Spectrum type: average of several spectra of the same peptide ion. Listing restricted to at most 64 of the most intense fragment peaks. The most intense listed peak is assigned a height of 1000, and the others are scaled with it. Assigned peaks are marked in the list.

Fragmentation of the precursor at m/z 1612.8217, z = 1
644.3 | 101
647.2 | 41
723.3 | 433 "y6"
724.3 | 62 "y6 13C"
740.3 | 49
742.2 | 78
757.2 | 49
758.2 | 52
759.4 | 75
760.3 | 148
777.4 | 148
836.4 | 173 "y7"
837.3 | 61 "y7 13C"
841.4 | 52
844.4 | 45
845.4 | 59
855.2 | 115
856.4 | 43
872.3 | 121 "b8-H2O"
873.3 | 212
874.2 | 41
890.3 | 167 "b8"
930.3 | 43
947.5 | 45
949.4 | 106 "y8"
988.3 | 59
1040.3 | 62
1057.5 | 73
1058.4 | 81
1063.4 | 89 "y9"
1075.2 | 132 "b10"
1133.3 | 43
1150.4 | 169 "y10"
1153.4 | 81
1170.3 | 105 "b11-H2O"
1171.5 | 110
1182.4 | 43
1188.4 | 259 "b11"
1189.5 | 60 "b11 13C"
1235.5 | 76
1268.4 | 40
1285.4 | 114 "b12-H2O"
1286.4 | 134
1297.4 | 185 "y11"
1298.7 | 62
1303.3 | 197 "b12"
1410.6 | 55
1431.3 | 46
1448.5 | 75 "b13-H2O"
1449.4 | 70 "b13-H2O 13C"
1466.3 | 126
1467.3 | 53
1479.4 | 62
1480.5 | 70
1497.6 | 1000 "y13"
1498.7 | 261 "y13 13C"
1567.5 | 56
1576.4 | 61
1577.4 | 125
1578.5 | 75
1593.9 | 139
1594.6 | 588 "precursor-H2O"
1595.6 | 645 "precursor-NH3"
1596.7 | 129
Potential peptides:
* DSIFSNLIGQLDYK [0.99]
Elemental formula: C73H113N17O24
Monoisotopic mass: 1611.8144 Da
Bond coverage: 10 of 13

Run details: Organism of origin: Rattus norvegicus. Which fragmentation method? CID. MS2 resolution: low (0.5 m/z tolerance).